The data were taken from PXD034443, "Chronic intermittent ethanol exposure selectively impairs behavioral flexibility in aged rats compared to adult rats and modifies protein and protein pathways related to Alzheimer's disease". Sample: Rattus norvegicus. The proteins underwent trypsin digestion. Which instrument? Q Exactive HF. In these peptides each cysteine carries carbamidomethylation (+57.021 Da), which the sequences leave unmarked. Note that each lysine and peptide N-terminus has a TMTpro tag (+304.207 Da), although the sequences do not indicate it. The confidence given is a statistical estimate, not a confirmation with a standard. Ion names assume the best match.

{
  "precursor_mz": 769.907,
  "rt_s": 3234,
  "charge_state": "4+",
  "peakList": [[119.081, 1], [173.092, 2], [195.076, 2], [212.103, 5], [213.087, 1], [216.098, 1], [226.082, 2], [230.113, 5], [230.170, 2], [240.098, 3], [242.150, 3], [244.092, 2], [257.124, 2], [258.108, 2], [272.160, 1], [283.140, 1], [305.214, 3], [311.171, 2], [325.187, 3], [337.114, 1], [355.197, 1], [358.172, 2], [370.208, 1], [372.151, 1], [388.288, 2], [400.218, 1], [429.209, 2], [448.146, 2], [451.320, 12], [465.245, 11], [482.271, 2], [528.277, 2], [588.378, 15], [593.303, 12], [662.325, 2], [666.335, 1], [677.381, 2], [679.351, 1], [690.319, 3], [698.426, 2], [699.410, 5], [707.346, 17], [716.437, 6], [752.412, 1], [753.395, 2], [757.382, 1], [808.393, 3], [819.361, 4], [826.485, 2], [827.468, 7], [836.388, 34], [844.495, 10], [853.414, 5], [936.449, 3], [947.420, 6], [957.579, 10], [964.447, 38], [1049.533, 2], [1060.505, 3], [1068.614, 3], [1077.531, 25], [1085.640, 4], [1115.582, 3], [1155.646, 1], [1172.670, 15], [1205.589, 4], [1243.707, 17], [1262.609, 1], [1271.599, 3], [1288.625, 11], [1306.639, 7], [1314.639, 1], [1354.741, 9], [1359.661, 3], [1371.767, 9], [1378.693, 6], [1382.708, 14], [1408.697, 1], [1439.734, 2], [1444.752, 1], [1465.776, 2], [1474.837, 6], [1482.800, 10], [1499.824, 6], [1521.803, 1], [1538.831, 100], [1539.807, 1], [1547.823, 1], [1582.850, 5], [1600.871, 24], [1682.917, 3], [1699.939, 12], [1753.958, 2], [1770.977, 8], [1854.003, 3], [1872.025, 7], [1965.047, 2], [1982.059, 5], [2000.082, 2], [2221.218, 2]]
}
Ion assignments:
451.320 → y1
588.378 → y2
716.437 → y3
844.495 → y4
957.579 → y5
1085.640 → y6
1172.670 → y7
1243.707 → y8
1371.767 → y9
1499.824 → y10
1600.871 → y11
1699.939 → y12
1770.977 → y13
1872.025 → y14
2000.082 → y15
465.245 → b1
593.303 → b2
707.346 → b3
836.388 → b4
964.447 → b5
1077.531 → b6
1205.589 → b7
1306.639 → b8
698.426 → y3-H2O
699.410 → y3-NH3
826.485 → y4-H2O
827.468 → y4-NH3
1068.614 → y6-NH3
1155.646 → y7-NH3
1354.741 → y9-NH3
677.381 → y9-H2O 2+
1482.800 → y10-NH3
1582.850 → y11-H2O
1682.917 → y12-NH3
1753.958 → y13-NH3
1854.003 → y14-H2O
1982.059 → y15-H2O
690.319 → b3-NH3
819.361 → b4-NH3
947.420 → b5-NH3
1060.505 → b6-NH3
1288.625 → b8-H2O
1359.661 → b9-H2O
679.351 → a3
808.393 → a4
936.449 → a5
1049.533 → a6
173.092 → internal-TA
212.103 → internal-QT-H2O
216.098 → internal-SQ
226.082 → internal-NE-H2O
230.113 → internal-QT
240.098 → internal-EQ-H2O
242.150 → internal-QL
244.092 → internal-NE
257.124 → internal-QQ
258.108 → internal-EQ
272.160 → internal-TAV
358.172 → internal-TQQ
370.208 → internal-QLQ
372.151 → internal-QNE
400.218 → internal-QTAV
429.209 → internal-TQQA
305.214 → intact tag
What it could be:
* CQNEQLQTAVTQQASQIQQHK | 99%
PTMs: only the fixed ones | Chemical formula: C116[13C]14H216N36[15N]4O43S | Monoisotopic mass: 3075.6017 Da | Matched intensity: 71% | From protein: General vesicular transport factor p115 (Uso1, P41542) | Observed mass: 3075.599 Da